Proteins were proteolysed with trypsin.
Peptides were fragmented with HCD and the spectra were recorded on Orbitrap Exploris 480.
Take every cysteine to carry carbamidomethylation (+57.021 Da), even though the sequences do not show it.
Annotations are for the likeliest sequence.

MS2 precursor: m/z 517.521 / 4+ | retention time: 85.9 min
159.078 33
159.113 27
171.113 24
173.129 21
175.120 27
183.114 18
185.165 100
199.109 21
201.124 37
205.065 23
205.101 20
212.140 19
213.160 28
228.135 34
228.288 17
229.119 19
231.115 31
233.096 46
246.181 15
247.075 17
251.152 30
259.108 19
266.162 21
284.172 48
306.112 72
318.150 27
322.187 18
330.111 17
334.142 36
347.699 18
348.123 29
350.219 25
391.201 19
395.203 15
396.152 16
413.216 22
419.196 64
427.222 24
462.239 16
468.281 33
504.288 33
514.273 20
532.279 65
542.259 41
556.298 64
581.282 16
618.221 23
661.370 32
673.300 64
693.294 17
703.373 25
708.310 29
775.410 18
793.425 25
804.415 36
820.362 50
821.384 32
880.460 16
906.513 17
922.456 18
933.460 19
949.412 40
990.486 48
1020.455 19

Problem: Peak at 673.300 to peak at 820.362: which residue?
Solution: The gap equals 147.062 and corresponds to phenylalanine (F), which has a residue mass of 147.068.

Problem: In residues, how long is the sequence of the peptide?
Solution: Number of residues: 17.

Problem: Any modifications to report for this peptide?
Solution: No reportable modification.

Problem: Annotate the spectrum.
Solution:
185.165  a2
213.160  b2
266.162  y2-H2O
284.172  y2
350.219  VLH internal
395.203  y3-H2O
396.152  EEH internal
413.216  y3
542.259  y4
581.282  y14^3
673.300  y5
820.362  y6
949.412  y7
1020.455  y8

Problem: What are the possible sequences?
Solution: IVLHVKEDLAEFMEEHK - very strong, 99%